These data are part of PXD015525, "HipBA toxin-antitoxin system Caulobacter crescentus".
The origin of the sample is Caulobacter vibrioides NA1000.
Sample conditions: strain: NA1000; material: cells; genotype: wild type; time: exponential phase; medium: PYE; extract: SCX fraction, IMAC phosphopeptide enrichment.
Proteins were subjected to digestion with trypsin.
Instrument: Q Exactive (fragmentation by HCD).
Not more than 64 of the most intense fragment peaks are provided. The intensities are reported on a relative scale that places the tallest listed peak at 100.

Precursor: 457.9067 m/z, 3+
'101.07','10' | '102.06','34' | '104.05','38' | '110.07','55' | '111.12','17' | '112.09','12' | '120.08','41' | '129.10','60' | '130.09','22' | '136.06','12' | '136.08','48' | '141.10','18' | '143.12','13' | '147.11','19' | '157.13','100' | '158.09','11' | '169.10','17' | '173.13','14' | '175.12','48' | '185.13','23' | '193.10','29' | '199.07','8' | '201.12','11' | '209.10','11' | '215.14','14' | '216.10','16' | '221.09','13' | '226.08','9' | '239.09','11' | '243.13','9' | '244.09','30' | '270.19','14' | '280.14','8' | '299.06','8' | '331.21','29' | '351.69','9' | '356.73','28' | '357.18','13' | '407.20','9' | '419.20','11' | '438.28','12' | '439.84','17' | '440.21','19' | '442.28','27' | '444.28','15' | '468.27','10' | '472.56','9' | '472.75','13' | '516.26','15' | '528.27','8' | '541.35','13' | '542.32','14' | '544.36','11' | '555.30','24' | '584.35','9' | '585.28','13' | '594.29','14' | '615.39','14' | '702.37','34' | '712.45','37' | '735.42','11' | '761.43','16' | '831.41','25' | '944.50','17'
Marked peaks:
ion	m/z
a2	157.13
immonium H	110.07
y1	175.12
immonium F	120.08
immonium E	102.06
y5	702.37
y2	331.21
y6	831.41
y4	555.30
b2	185.13
y7	944.50
y9++	594.29
y7++	472.75
int(LNE)	357.18
immonium R-NH3	112.09
y1-NH3	158.09
y3	468.27
y6-H2O++	407.20
y5++	351.69
y8-H2O++	528.27
Sequence: ALNELEFSHK(fo)R (highly likely)
Mods: formylation on K10
Formula: C60H94N18O19
Monoisotopic mass: 1370.6943 Da
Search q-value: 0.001
Source protein: Large ribosomal subunit protein uL22 (rplV, Q9A8U8)
Residues: 44-54
Organism: Caulobacter vibrioides
Residues whose order the peaks leave open: A1-L2, N3-E4